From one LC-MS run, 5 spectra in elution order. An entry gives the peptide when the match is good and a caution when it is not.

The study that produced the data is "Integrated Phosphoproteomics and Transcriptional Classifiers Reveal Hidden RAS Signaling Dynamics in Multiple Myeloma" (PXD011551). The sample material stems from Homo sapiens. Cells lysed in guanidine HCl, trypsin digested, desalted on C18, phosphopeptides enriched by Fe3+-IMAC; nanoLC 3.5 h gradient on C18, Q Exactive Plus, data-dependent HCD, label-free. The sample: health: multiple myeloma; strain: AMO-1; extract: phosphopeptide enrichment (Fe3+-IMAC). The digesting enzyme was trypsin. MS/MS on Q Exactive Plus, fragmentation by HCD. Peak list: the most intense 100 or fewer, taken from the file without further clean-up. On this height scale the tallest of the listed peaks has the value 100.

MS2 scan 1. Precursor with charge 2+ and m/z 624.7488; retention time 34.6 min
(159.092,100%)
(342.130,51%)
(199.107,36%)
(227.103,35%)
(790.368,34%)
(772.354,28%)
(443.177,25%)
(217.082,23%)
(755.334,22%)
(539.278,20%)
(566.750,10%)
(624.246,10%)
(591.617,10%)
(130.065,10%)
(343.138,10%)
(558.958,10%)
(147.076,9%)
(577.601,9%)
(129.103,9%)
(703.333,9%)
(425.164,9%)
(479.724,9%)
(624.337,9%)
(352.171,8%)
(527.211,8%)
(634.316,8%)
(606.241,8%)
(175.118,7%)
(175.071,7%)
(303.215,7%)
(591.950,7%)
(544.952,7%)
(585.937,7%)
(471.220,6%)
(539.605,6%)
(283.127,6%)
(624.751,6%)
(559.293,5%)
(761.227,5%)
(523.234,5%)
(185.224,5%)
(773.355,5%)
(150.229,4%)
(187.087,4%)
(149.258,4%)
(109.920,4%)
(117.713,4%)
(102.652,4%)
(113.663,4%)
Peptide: SSWSS[Phospho]SDEKR
Probability correct: 90%
Calculated monoisotopic mass: 1247.4820 Da
Protein: MYND-type zinc finger-containing chromatin reader ZMYND8 (ZMYND8, Q9ULU4)
Location: 1149-1158
Residues whose order the peaks leave open: W3-S5, S6-E8
Ions assigned:
147.076	a2
159.092	imm(W)
175.071	b2
175.118	y1
303.215	y2
343.138	b3-18
352.171	y6-98^2
624.751	p^2
634.316	y5
703.333	y6-98
790.368	y7-98

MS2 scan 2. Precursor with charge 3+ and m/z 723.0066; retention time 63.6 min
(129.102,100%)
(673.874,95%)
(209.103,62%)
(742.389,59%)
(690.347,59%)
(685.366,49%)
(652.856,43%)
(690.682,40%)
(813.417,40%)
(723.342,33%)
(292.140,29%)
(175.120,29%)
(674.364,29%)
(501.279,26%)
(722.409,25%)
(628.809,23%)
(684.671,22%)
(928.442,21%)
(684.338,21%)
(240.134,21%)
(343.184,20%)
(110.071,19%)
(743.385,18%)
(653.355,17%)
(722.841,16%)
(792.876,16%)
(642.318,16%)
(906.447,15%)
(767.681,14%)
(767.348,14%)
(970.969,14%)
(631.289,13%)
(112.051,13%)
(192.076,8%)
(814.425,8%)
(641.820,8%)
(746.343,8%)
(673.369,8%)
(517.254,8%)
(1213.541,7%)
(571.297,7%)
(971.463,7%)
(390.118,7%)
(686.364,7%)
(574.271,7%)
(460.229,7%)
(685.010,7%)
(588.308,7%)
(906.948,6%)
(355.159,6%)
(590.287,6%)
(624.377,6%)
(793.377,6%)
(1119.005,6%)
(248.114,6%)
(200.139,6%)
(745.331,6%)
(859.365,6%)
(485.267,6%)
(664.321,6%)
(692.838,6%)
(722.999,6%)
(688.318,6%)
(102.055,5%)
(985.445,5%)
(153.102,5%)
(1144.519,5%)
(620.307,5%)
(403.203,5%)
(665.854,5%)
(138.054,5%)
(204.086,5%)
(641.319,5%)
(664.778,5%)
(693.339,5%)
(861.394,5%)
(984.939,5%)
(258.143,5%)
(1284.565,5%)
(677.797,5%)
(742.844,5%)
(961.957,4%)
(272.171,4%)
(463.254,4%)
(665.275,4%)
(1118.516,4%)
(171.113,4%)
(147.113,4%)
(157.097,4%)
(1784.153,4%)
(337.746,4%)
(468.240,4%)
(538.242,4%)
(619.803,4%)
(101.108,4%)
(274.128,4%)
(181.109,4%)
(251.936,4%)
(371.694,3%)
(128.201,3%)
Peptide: KENITAKAS[Phospho]SEDAGPSPQTR
Probability correct: 80%
Other contenders: KENIT[Phospho]AKASSEDAGPSPQTR 15%
Protein: Sickle tail protein homolog (KIAA1217, Q5T5P2)
Location: 1076-1095
Ions assigned for the leading candidate:
101.108	a1
102.055	imm(E)
175.120	y1
200.139	internal AK
240.134	b2-18
258.143	b2
343.184	y6^2
355.159	b3-17
371.694	y7^2
463.254	b9-98^2
468.240	b4-17
485.267	b4
501.279	y4
571.297	b11-98^2
588.308	y5
628.809	b12-98^2
664.321	b13-98^2
677.797	b12^2
685.366	y6
686.364	y6 iso1
690.347	p-98^3
690.682	p-98^3 iso1
692.838	b14-98^2
693.339	b14-98^2 iso1
722.999	p^3
742.389	y7
792.876	y16-98^2
793.377	y16-98^2 iso1
813.417	y8
814.425	y8 iso1
906.447	y18-98^2
906.948	y18-98^2 iso1
928.442	y9
970.969	y19-98^2
971.463	y19-98^2 iso1
1144.519	y11
1213.541	y12-98
1284.565	y13-98

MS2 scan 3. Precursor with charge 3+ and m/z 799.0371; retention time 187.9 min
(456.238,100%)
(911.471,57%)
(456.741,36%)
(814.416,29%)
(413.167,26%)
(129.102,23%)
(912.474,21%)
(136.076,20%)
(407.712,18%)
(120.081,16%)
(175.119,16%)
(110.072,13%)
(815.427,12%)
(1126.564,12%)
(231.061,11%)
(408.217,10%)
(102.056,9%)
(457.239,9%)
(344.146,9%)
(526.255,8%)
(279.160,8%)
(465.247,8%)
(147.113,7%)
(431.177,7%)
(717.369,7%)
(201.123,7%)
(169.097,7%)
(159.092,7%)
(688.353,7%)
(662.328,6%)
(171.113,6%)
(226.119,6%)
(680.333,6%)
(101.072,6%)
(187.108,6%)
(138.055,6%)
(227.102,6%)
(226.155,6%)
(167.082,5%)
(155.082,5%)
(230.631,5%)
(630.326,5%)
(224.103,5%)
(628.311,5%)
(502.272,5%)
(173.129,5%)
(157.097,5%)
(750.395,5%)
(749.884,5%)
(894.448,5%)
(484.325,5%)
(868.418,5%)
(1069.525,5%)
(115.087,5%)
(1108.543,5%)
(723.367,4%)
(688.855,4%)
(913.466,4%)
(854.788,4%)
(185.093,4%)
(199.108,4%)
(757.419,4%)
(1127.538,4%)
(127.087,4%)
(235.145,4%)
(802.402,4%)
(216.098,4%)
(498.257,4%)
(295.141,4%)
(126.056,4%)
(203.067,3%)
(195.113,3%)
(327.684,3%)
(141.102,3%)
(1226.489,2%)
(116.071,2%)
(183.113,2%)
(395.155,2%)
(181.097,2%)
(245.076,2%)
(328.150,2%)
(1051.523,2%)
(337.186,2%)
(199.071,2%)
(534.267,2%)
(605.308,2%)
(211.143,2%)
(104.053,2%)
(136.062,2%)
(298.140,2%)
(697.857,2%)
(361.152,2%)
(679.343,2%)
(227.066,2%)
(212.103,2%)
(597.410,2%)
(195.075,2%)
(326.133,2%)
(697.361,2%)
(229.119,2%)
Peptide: DDLSLYGAS[Phospho]PGLGGTPPSQNNVR
Probability correct: 95%
Calculated monoisotopic mass: 2394.0853 Da
Protein: Uncharacterized protein C15orf39 (C15orf39, Q6ZRI6)
Location: 383-405
Residues whose order the peaks leave open: L5-S9, P10-L12, G14-T15, N20-V22
Ions assigned:
101.072	imm(Q)
127.087	internal PG-28
136.076	imm(Y)
155.082	internal PG
157.097	internal PS-28
167.082	internal PS-18
171.113	internal GL
173.129	internal LS-28
175.119	y1
181.097	internal TP-18
183.113	internal LS-18
185.093	internal PS
195.113	internal PP
199.108	internal TP
201.123	internal LS
203.067	a2
216.098	internal SQ
229.119	internal DL
231.061	b2
326.133	b3-18
344.146	b3
407.712	y7^2
408.217	y7^2 iso1
413.167	b4-18
431.177	b4
456.238	y8^2
456.741	y8^2 iso1
457.239	y8^2 iso2
502.272	y4
526.255	b5-18
630.326	y5
688.353	y14-18^2
688.855	y14-18^2 iso1
697.361	y14^2
697.857	y14^2 iso1
717.369	y6
814.416	y7
815.427	y7 iso1
894.448	y8-17
911.471	y8
912.474	y8 iso1
1051.523	y10-18
1069.525	y10
1108.543	y11-18
1126.564	y11

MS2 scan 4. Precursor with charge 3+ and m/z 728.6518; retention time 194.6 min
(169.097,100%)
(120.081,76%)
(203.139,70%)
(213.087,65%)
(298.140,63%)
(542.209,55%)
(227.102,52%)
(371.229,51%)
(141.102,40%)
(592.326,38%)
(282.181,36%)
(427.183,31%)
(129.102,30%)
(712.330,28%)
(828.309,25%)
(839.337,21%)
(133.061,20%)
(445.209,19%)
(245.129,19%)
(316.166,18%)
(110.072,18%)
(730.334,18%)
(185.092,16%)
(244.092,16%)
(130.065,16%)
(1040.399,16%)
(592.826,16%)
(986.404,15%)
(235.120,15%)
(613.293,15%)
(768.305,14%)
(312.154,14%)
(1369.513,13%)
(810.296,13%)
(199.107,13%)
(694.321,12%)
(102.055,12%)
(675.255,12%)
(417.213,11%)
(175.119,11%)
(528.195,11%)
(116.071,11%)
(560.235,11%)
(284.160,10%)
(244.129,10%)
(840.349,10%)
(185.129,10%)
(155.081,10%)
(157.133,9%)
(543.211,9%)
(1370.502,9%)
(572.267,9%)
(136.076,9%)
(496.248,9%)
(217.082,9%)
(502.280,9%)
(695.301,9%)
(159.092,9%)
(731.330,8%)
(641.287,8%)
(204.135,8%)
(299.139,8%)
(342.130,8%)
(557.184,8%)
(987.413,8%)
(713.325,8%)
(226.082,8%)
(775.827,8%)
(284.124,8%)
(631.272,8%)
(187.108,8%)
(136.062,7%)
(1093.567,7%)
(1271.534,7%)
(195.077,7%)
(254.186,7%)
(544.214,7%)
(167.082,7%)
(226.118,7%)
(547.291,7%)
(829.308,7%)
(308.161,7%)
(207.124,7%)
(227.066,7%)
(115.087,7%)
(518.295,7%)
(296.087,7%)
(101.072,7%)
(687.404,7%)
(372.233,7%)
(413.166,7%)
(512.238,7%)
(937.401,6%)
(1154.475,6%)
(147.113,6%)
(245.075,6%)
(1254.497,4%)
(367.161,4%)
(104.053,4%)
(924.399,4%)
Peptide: TDKSS[Phospho]ASAPDVDDPEAFPALA
Probability correct: 40%
Other contenders: TDKS[Phospho]SASAPDVDDPEAFPALA 35%; TDKSSAS[Phospho]APDVDDPEAFPALA 20%
Protein: SERPINE1 mRNA-binding protein 1 (SERBP1, Q8NC51)
Location: 388-408
Ions assigned for the leading candidate:
102.055	imm(E)
120.081	imm(F)
185.129	y2-18
203.139	y2
217.082	b2
282.181	internal PAL
284.124	internal APD
298.140	internal PEA
312.154	internal PDV
316.166	internal AFP
342.130	internal DPE
371.229	y4
372.233	y4 iso1
413.166	internal DPEA
427.183	internal PDVD
445.209	internal PEAF
518.295	y5
542.209	internal PDVDD
543.211	internal PDVDD iso1
572.267	b6-98
730.334	b8-98
810.296	b8-18
828.309	b8
829.308	b8 iso1
1040.399	b10
1254.497	b12
1271.534	b13-98
1369.513	b13

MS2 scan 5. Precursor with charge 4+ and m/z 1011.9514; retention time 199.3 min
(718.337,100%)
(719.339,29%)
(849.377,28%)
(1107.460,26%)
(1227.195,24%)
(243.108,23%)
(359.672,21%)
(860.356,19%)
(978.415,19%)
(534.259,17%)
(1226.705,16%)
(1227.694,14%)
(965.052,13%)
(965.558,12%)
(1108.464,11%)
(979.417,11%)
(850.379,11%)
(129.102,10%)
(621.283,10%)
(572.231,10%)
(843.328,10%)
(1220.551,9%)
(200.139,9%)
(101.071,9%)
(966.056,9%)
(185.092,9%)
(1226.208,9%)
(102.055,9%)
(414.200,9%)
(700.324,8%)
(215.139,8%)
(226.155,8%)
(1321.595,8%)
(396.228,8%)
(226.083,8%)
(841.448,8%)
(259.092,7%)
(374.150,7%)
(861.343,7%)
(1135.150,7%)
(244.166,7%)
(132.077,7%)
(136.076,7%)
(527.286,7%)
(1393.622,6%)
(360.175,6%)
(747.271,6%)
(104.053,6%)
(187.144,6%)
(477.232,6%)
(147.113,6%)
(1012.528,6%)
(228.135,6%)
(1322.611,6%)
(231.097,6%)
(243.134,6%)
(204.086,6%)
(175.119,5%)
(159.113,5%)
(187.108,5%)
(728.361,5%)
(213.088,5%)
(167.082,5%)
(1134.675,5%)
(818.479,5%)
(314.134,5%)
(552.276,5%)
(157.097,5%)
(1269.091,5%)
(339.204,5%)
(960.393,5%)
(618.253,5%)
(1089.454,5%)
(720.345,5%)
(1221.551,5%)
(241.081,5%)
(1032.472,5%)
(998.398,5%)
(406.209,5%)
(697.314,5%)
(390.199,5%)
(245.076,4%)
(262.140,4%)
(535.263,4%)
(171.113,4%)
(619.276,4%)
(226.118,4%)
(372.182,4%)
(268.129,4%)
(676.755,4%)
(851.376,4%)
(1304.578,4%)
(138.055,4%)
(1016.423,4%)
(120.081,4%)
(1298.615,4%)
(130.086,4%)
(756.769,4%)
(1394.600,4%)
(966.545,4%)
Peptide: NQMGDSNISS[Phospho]PGLQPSTQLSNLGSTETLEEMPSGSQDK
Probability correct: 60%
Other contenders: NQMGDSNIS[Phospho]SPGLQPSTQLSNLGSTETLEEMPSGSQDK 10%; NQMGDSNISSPGLQPS[Phospho]TQLSNLGSTETLEEMPSGSQDK 5%; NQMGDSNISSPGLQPSTQLS[Phospho]NLGSTETLEEMPSGSQDK 5%
Ions assigned for the leading candidate:
101.071	imm(Q)
102.055	imm(E)
104.053	imm(M)
129.102	y1-18
130.086	y1-17
147.113	y1
157.097	internal PS-28
167.082	internal PS-18
171.113	internal GL
185.092	internal PS
187.144	internal TL-28
200.139	internal NI-28
213.088	internal TE-18
215.139	internal TL
226.083	b2-17
226.118	internal QP
228.135	internal NI
231.097	internal TE
241.081	internal EE-18
243.108	b2
243.134	internal LE
259.092	internal EE
262.140	y2
339.204	internal LQP
359.672	y7^2
360.175	y7^2 iso1
374.150	b3
390.199	y3
414.200	internal QPST
477.232	y4
527.286	internal PSTQL
572.231	internal PSGSQD
621.283	y6
700.324	y7-18
718.337	y7
719.339	y7 iso1
720.345	y7 iso2
747.271	b7
843.328	b8-17
849.377	y8
850.379	y8 iso1
851.376	y8 iso2
860.356	b8
978.415	y9
979.417	y9 iso1
1089.454	y10-18
1107.460	y10
1108.464	y10 iso1
1220.551	y11
1221.551	y11 iso1
1304.578	y12-17
1321.595	y12